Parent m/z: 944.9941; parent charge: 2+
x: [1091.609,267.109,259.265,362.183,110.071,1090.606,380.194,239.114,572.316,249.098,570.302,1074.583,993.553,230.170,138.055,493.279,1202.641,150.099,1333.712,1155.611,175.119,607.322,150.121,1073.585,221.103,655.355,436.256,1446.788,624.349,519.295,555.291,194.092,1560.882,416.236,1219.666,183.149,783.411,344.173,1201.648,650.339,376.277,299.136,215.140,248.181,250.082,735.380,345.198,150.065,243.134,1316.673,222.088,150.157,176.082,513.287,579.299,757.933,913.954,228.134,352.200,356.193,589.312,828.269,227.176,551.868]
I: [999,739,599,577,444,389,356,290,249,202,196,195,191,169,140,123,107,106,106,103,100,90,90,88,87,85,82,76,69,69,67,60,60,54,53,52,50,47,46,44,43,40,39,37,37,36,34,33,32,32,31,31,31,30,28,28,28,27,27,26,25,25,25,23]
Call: HELLNQPPIQM(ox)PGGSVR, 70%
Precursor neutral mass: 1887.974 Da
What each peak is: 267.109 (b2), 362.183 (b3-H2O), 110.071 (Imm-H), 1090.606 (y11-CH4SO), 380.194 (b3), 239.114 (a2), 572.316 (y6), 249.098 (b2-H2O), 993.553 (y10-CH4SO), 493.279 (b4), 175.119 (y1), 607.322 (b5), 655.355 (y7-CH4SO), 436.256 (internal QPPI), 555.291 (y6-NH3), 783.411 (y8-CH4SO), 299.136 (internal PGGS), 215.140 (internal EL-CO), 735.380 (b6), 243.134 (internal EL), 228.134 (internal LN), 352.200 (a3), 356.193 (internal LNQ), 589.312 (b5-H2O), 227.176 (internal LL)

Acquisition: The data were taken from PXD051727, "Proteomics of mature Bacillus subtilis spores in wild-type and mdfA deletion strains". The sample comes from Bacillus subtilis PY79. Digestion: trypsin. Source instrument: Orbitrap Fusion.